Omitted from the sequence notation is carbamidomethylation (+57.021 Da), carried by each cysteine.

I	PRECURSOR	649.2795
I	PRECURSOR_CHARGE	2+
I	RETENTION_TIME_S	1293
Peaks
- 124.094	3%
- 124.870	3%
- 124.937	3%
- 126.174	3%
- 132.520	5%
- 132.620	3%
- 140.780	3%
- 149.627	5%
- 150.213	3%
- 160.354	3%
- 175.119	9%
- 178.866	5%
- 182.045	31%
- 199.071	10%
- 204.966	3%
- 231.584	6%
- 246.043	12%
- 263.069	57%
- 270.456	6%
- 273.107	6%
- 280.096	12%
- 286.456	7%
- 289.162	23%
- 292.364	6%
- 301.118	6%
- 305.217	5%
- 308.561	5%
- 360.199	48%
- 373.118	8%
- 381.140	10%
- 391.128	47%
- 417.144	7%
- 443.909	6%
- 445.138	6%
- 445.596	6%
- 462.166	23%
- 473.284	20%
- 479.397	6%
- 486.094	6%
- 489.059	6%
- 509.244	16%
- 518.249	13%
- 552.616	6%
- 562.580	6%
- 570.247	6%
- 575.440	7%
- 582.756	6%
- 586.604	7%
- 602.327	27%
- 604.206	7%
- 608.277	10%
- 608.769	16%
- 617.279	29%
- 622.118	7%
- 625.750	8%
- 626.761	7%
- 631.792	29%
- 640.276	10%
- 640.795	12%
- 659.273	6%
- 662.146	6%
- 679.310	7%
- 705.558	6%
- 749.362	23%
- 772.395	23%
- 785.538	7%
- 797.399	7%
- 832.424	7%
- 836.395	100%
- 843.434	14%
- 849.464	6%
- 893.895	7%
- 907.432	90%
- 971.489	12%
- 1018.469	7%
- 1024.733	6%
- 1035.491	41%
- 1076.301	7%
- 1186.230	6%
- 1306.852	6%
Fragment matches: 175.12 [y1]; 199.07 [b2-CH4SO]; 263.07 [b2]; 289.16 [y2]; 360.20 [y3]; 373.12 [b3-H2O]; 391.13 [b3]; 445.14 [b4-NH3]; 462.17 [b4]; 473.28 [y4]; 509.24 [y9-H2O 2+]; 518.25 [y9 2+]; 582.76 [y10-H2O 2+]; 602.33 [y5]; 617.28 [prec-CH4SO 2+]; 640.28 [prec-H2O 2+]; 749.36 [y6]; 772.40 [y7-CH4SO]; 836.40 [y7]; 843.43 [y8-CH4SO]; 907.43 [y8]; 971.49 [y9-CH4SO]; 1018.47 [y9-NH3]; 1035.49 [y9]
Peptide: DM[+15.9949]QASM[+15.9949]EIANR
Est. probability: 99%
Modifications: oxidation on M2 and oxidation on M6 | Elemental formula: C49H84N16O21S2 | Intensity explained: 62% | Cleavages seen: 9 of 10 | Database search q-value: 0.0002 | Species: Dehalococcoides mccartyi | Order not shown by the fragments: D1-M2

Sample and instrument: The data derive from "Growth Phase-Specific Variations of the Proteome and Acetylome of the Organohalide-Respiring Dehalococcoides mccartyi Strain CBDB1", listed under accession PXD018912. Source organism: Dehalococcoides mccartyi CBDB1. The sample: strain: CBDB1; material: cells; medium: carbonate-buffered synthetic medium with acetate, hydrogen and 1,2,3-trichlorobenzene. Proteins were digested with trypsin.